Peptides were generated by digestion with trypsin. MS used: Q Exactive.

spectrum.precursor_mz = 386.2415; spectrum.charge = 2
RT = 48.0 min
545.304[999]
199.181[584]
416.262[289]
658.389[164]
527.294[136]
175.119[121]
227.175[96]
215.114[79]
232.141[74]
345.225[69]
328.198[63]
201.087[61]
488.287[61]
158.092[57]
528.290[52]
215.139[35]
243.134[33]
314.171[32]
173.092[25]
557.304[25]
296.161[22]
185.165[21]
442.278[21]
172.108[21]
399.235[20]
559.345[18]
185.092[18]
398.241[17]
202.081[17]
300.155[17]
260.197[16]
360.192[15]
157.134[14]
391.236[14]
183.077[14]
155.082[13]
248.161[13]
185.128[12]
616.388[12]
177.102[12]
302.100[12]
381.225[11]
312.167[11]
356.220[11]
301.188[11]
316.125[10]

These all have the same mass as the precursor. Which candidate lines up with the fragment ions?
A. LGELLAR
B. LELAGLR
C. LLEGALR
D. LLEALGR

D.

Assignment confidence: 99%
Peak identities:
157.134	int AL-CO
158.092	y1-NH3
173.092	int EA-CO
175.119	y1
183.077	int EA-H2O
185.128	int AL
199.181	a2
201.087	int EA
215.114	y2-NH3
215.139	int LE-CO
227.175	b2
232.141	y2
243.134	int LE
296.161	int LEA-H2O
314.171	int LEA
328.198	y3-NH3
345.225	y3
356.220	b3
399.235	y4-NH3
416.262	y4
527.294	y5-H2O
545.304	y5
658.389	y6